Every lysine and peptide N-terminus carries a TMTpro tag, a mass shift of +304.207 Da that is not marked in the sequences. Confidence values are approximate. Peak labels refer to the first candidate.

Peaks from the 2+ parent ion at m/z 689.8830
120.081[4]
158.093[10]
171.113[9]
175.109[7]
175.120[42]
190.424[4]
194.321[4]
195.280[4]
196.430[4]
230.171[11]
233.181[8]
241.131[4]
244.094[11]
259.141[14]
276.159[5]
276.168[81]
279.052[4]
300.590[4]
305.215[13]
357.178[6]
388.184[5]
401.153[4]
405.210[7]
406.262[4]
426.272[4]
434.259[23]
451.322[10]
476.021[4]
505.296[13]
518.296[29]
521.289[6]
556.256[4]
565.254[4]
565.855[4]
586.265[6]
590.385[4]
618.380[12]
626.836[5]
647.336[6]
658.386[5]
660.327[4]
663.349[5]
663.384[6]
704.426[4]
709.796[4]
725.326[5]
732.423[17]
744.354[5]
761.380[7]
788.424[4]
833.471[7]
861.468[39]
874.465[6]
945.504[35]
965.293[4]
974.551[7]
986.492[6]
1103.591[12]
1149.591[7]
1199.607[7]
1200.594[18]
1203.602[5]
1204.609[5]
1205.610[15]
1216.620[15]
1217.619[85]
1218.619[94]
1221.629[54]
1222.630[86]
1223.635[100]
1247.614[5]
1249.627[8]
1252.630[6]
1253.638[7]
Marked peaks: {"y1-NH3": 158.093, "y1": 175.120, "y2-NH3": 259.141, "y2": 276.168, "intact tag": 305.215, "internal LQD": 357.178, "y3-NH3": 388.184, "y3": 405.210, "y4": 518.296, "y5": 647.336, "a4": 704.426, "b4": 732.423, "y6-H2O": 744.354, "a5": 833.471, "b5": 861.468, "b6": 974.551, "b7": 1103.591}
Best match: ALQDELETR
Posterior probability: 99%
Matched intensity: 28%
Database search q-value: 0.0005

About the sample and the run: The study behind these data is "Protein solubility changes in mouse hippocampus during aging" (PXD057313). The sample was taken from Mus musculus. The sample: run type: fraction series; material: hippocampus; fraction: 27. The digest was prepared with trypsin. MS/MS on Orbitrap Exploris 480, fragmentation by HCD.